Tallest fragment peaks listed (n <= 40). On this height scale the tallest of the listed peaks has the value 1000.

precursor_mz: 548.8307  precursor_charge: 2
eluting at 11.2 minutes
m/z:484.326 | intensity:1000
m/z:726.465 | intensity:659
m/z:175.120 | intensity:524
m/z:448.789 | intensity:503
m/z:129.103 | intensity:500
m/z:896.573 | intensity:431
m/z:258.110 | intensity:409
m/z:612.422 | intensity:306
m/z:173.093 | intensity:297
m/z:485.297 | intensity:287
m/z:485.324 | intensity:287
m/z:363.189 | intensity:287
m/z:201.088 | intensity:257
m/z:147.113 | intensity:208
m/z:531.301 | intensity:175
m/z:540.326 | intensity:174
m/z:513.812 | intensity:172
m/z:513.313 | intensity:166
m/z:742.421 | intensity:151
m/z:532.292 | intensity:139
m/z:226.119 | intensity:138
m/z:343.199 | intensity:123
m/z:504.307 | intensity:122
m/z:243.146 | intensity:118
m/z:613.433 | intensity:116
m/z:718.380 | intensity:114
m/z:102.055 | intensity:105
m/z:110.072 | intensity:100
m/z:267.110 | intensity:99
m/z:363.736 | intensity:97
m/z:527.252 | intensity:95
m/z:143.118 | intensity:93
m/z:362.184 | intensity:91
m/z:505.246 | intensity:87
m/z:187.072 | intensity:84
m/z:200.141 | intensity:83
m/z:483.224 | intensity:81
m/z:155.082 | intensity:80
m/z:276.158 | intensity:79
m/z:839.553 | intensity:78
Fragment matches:
  175.120 y1
  484.326 y4
  612.422 y5
  726.465 y6
  363.736 y6²⁺
  839.553 y7
  896.573 y8
  448.789 y8²⁺
  513.313 y9²⁺
  201.088 b2
  258.110 b3
  504.307 y9-H2O²⁺
  173.093 a2
  187.072 internal EG
  243.146 internal NK
  102.055 E immonium
  513.812 y9²⁺ isotope
Ranked matches:
* AEGLNKPIVR (confident, 99%)
PTMs: none
Intensity explained: 60%
Bond coverage: 7 of 9
Protein: Modulator of DNA gyrase (MMP1488, Q6LX64)
Protein's organism: Methanococcus maripaludis
Residues the ladder does not order: P7-V9

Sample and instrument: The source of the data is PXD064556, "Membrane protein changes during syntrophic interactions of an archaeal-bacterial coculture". The study's record names Nitratidesulfovibrio vulgaris str. Hildenborough and Methanococcus maripaludis S2. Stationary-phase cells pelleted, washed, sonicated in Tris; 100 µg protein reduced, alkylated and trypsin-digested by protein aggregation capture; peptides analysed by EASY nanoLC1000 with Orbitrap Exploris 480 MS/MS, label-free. Conditions of this sample: material: whole cells; medium: CCMA medium, anaerobic, 37 °C; time: stationary phase. The sample was digested using trypsin. Note that the data were acquired on Orbitrap Exploris 480 with HCD fragmentation.